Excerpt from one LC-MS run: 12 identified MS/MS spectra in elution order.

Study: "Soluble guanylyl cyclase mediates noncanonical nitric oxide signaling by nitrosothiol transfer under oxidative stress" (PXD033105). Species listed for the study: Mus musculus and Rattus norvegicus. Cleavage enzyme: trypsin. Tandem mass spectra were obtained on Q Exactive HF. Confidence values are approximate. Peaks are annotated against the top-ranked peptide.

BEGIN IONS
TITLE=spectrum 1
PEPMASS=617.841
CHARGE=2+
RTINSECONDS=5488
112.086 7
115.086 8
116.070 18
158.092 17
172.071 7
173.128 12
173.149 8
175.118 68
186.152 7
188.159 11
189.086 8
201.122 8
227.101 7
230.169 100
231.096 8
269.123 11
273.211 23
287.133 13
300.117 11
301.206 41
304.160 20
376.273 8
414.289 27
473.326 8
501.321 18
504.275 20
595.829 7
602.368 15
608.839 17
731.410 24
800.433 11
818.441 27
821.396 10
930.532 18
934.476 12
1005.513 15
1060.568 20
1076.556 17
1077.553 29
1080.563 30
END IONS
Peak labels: 175.118: y1, 304.160: y2, 504.275: y4, 821.396: y7, 934.476: y8, 301.206: b1, 414.289: b2, 501.321: b3, 602.368: b4, 731.410: b5, 818.441: b6, 1060.568: b8, 158.092: y1-NH3, 287.133: y2-NH3, 800.433: b6-H2O, 273.211: a1, 473.326: a3, 608.839: precursor-H2O++, 173.128: int(LS-CO), 189.086: int(ST), 201.122: int(LS), 231.096: int(TE), 112.086: R-NH3 immonium, 230.169: tag ion
Best match: (tmt)-ALSTESIER
Assignment confidence: 0.99
Runners-up: none found
Elemental formula: C49[13C]4H92N13[15N]O19; Monoisotopic mass: 1233.6768 Da; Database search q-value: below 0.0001; Observed mass: 1233.667 Da

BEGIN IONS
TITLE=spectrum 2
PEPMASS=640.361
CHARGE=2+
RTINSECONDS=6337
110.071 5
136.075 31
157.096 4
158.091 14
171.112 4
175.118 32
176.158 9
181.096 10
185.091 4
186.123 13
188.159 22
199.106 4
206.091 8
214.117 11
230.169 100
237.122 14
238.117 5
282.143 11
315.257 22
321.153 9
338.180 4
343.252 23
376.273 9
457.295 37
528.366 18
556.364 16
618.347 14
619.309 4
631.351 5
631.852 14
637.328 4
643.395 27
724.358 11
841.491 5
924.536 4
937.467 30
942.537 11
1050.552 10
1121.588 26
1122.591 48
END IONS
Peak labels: 175.118: y1, 338.180: y2, 637.328: y5, 724.358: y6, 937.467: y8, 343.252: b1, 457.295: b2, 556.364: b3, 643.395: b4, 841.491: b6, 942.537: b7, 158.091: y1-NH3, 321.153: y2-NH3, 924.536: b7-H2O, 315.257: a1, 528.366: a3, 631.351: precursor-H2O++, 631.852: precursor-NH3++, 157.096: int(SP-CO), 171.112: int(PT-CO), 181.096: int(PT-H2O), 185.091: int(SP), 186.123: int(NV-CO), 199.106: int(PT), 214.117: int(NV), 136.075: Y immonium, 230.169: tag ion
Best match: (tmt)-INVSPTTYR
Assignment confidence: 0.99
Runners-up: none found
Elemental formula: C54[13C]4H95N14[15N]O17; Monoisotopic mass: 1278.7135 Da; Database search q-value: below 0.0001; Observed mass: 1278.707 Da

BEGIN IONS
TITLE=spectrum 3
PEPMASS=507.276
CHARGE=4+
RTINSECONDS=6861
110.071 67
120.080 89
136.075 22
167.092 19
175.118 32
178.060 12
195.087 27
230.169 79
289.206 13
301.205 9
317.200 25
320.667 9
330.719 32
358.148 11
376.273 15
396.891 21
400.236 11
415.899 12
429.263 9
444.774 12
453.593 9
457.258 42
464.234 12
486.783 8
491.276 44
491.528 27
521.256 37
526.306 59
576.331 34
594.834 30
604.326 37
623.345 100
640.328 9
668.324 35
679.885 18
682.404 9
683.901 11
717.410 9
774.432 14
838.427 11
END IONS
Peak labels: 175.118: y1, 330.719: y3++, 444.774: y5++, 526.306: y6++, 594.834: y7++, 396.891: y7+++, 623.345: y8++, 415.899: y8+++, 679.885: y9++, 453.593: y9+++, 317.200: b1, 464.234: b2, 521.256: b3, 668.324: b4, 838.427: b6, 400.236: b2-CH4SO, 457.258: b3-CH4SO, 604.326: b4-CH4SO, 717.410: b5-CH4SO, 774.432: b6-CH4SO, 289.206: a1, 640.328: a4, 491.276: precursor-CH4SO++++, 167.092: int(GH-CO), 195.087: int(GH), 358.148: int(GHY), 110.071: H immonium, 120.080: F immonium, 136.075: Y immonium, 230.169: tag ion, 491.528: precursor-CH4SO++++ isotope
Best match: (tmt)-SM(ox)GFIGHYLDQK(tmt)R
Assignment confidence: 0.99
Runners-up: none found
Elemental formula: C85[13C]8H146N22[15N]2O24S; Monoisotopic mass: 2025.0872 Da; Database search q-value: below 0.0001; Observed mass: 2025.075 Da

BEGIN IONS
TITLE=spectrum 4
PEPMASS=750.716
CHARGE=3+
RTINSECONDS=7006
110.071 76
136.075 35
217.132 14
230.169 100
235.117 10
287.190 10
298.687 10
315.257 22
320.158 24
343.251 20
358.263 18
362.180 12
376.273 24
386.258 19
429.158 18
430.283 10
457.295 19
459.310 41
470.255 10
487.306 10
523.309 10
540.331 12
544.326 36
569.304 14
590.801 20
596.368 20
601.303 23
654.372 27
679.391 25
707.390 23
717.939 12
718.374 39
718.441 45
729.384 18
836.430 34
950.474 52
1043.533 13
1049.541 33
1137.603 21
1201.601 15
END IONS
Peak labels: 376.273: y1, 523.309: y2, 1201.601: y8, 601.303: y8++, 343.251: b1, 430.283: b2, 487.306: b3, 544.326: b4, 707.390: b5, 836.430: b6, 950.474: b7, 1049.541: b8, 358.263: y1-H2O, 596.368: y3-CH4SO, 1137.603: y8-CH4SO, 569.304: y8-CH4SO++, 315.257: a1, 459.310: a3, 679.391: a5, 729.384: precursor-CH4SO+++, 429.158: int(PTDD), 110.071: H immonium, 136.075: Y immonium, 230.169: tag ion
Best match: (tmt)-ISGGYENVPTDDIHM(ox)K(tmt)
Assignment confidence: 0.99
Runners-up: none found
Elemental formula: C92[13C]8H158N22[15N]2O32S; Monoisotopic mass: 2249.1404 Da; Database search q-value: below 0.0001; Observed mass: 2249.126 Da

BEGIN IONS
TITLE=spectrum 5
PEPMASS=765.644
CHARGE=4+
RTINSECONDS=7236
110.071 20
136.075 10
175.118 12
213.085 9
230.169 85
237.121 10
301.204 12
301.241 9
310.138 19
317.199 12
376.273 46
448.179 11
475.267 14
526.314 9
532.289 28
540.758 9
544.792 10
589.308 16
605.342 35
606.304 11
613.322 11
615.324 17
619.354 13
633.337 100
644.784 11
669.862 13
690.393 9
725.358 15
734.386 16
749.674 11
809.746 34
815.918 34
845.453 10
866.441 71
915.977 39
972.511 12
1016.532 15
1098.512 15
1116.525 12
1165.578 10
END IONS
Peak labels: 376.273: y1, 619.354: y3, 845.453: y5, 544.792: y7++, 613.322: y8++, 669.862: y9++, 734.386: y10++, 815.918: y11++, 866.441: y12++, 915.977: y13++, 972.511: y14++, 1165.578: y18++, 809.746: y19+++, 317.199: b1, 475.267: b3, 532.289: b4, 633.337: b5, 1116.525: b10, 615.324: b5-H2O, 1098.512: b10-H2O, 605.342: a5, 213.085: int(PD), 310.138: int(PPD), 110.071: H immonium, 136.075: Y immonium, 230.169: tag ion
Best match: (tmt)-STGGTPPDSSLVTYELHSRPEQDK(tmt)
Assignment confidence: 0.99
Runners-up: none found
Elemental formula: C126[13C]8H213N33[15N]2O46; Monoisotopic mass: 3058.5613 Da; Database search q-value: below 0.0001; Observed mass: 3058.547 Da

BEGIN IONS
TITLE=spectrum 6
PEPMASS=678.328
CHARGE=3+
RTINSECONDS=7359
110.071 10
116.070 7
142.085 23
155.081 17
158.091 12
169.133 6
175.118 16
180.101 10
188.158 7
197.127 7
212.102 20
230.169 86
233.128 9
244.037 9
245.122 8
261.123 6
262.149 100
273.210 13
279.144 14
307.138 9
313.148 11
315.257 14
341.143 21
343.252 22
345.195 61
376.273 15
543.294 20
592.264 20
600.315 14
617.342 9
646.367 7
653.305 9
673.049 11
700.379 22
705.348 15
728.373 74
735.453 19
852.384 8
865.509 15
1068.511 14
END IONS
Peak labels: 175.118: y1, 262.149: y2, 592.264: y6, 705.348: y7, 852.384: y8, 653.305: y13++, 345.195: b1, 543.294: b3, 600.315: b4, 728.373: b5, 1068.511: b9, 158.091: y1-NH3, 245.122: y2-NH3, 700.379: a5, 155.081: int(PG), 212.102: int(PGG), 261.123: int(LM(ox)), 341.143: int(PGGE), 230.169: tag ion
Best match: (tmt)-DPTGQPGGELM(ox)LGGTDSR
Assignment confidence: 0.99
Runners-up: none found
Elemental formula: C80[13C]4H138N23[15N]O32S; Monoisotopic mass: 2031.9734 Da; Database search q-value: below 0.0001; Observed mass: 2031.962 Da

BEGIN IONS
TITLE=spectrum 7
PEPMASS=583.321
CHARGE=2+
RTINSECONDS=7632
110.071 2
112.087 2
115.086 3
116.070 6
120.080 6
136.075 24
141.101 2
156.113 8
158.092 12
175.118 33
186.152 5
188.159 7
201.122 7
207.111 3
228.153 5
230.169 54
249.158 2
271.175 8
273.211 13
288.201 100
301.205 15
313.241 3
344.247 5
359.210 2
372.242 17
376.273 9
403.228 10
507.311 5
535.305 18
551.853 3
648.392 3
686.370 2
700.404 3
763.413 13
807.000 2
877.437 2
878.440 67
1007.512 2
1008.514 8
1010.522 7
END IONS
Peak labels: 175.118: y1, 288.201: y2, 403.228: y3, 301.205: b1, 372.242: b2, 535.305: b3, 648.392: b4, 763.413: b5, 878.440: b6, 158.092: y1-NH3, 271.175: y2-NH3, 273.211: a1, 344.247: a2, 507.311: a3, 112.087: R-NH3 immonium, 136.075: Y immonium, 230.169: tag ion
Best match: (tmt)-AAYLDDLR
Assignment confidence: 0.99
Runners-up: none found
Elemental formula: C49[13C]4H85N12[15N]O16; Monoisotopic mass: 1164.6342 Da; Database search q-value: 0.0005; Observed mass: 1164.627 Da

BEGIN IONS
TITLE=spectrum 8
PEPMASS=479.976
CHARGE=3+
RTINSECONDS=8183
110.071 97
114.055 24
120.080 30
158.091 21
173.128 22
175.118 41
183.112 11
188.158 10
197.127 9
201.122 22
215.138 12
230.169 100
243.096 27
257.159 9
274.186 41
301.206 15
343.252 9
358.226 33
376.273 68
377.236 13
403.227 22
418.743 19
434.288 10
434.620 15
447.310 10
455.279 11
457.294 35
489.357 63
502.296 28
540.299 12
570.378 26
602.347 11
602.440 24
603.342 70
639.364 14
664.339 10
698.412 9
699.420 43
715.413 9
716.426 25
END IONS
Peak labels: 376.273: y1, 489.357: y2, 602.440: y3, 358.226: b1, 457.294: b2, 570.378: b3, 699.420: b4, 418.743: b5++, 110.071: H immonium, 230.169: tag ion
Best match: (tmt)-QVLEHLLK(tmt)
Assignment confidence: 0.99
Runners-up: none found
Elemental formula: C61[13C]8H118N14[15N]2O16; Monoisotopic mass: 1436.9121 Da; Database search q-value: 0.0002; Observed mass: 1436.906 Da

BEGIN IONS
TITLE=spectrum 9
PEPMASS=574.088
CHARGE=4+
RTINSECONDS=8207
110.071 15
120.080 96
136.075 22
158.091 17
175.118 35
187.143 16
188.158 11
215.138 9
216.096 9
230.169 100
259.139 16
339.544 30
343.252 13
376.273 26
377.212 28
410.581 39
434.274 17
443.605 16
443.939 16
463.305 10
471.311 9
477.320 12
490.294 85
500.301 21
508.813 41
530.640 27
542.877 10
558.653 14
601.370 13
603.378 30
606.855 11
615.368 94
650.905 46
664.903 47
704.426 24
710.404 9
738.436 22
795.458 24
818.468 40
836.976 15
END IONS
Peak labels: 175.118: y1, 377.212: y3, 490.294: y4, 603.378: y5, 704.426: y6, 818.468: y7, 508.813: b5++, 339.544: b5+++, 615.368: b7++, 410.581: b7+++, 664.903: b8++, 443.605: b8+++, 738.436: b9++, 795.458: b10++, 530.640: b10+++, 158.091: y1-NH3, 259.139: y2-NH3, 500.301: b5-NH3++, 606.855: b7-NH3++, 836.976: b11-H2O++, 187.143: int(TI-CO), 215.138: int(TI), 216.096: int(NT), 120.080: F immonium, 230.169: tag ion, 443.939: b8+++ isotope
Best match: (tmt)-RK(tmt)GTDVNVFNTILTTR
Assignment confidence: 0.99
Runners-up: none found
Elemental formula: C95[13C]8H175N27[15N]2O29; Monoisotopic mass: 2292.3320 Da; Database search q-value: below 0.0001; Observed mass: 2292.323 Da

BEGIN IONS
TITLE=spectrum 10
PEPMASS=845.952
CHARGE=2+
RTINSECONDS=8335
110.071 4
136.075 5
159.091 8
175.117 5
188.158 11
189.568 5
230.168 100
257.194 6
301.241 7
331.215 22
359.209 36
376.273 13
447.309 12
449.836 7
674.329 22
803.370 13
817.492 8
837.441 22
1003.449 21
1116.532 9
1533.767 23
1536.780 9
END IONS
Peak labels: 376.273: y1, 447.309: y2, 817.492: y5, 359.209: b1, 674.329: b3, 803.370: b4, 1003.449: b6, 1116.532: b7, 331.215: a1, 837.441: precursor-NH3++, 159.091: W immonium, 230.168: tag ion
Best match: (tmt)-EWEEAELQAK(tmt)
Assignment confidence: 0.99
Runners-up: none found
Elemental formula: C70[13C]8H121N15[15N]2O24; Monoisotopic mass: 1689.8979 Da; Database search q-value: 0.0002; Observed mass: 1689.889 Da

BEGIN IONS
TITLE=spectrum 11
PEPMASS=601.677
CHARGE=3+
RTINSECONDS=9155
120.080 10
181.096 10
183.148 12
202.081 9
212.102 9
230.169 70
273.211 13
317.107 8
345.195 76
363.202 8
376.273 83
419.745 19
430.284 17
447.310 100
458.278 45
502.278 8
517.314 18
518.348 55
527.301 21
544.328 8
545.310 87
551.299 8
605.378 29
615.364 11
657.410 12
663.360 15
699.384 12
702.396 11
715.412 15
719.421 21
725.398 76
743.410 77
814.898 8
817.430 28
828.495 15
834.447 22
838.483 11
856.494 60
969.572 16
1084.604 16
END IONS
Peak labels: 376.273: y1, 447.310: y2, 518.348: y3, 605.378: y4, 719.421: y5, 834.447: y6, 345.195: b1, 458.278: b2, 545.310: b3, 743.410: b5, 856.494: b6, 969.572: b7, 1084.604: b8, 702.396: y5-NH3, 527.301: b3-H2O, 725.398: b5-H2O, 838.483: b6-H2O, 430.284: a2, 517.314: a3, 715.412: a5, 828.495: a6, 202.081: int(NS), 317.107: int(DNS), 230.169: tag ion
Best match: (tmt)-DLSPTLLDNSAAK(tmt)
Assignment confidence: 0.99
Runners-up: none found
Elemental formula: C73[13C]8H137N17[15N]2O26; Monoisotopic mass: 1802.0191 Da; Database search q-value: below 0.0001; Observed mass: 1802.009 Da

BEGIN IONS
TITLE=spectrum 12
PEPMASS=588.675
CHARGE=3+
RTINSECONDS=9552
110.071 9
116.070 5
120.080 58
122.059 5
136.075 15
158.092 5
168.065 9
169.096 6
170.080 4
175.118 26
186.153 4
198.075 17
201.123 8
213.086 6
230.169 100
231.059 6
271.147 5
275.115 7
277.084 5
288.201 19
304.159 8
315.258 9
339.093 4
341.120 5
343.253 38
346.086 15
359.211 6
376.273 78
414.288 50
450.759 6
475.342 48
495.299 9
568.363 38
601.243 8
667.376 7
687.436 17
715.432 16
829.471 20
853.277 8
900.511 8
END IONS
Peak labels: 376.273: y1, 475.342: y2, 343.253: b1, 414.288: b2, 568.363: b4, 715.432: b5, 829.471: b6, 900.511: b7, 315.258: a1, 687.436: a5, 169.096: int(AP), 277.084: int(EM(ox)), 120.080: F immonium, 230.169: tag ion
Best match: (tmt)-LAPGFNAEM(ox)IVK(tmt)
Assignment confidence: 0.99
Runners-up: none found
Elemental formula: C75[13C]8H136N16[15N]2O21S; Monoisotopic mass: 1763.0057 Da; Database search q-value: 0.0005; Observed mass: 1763.003 Da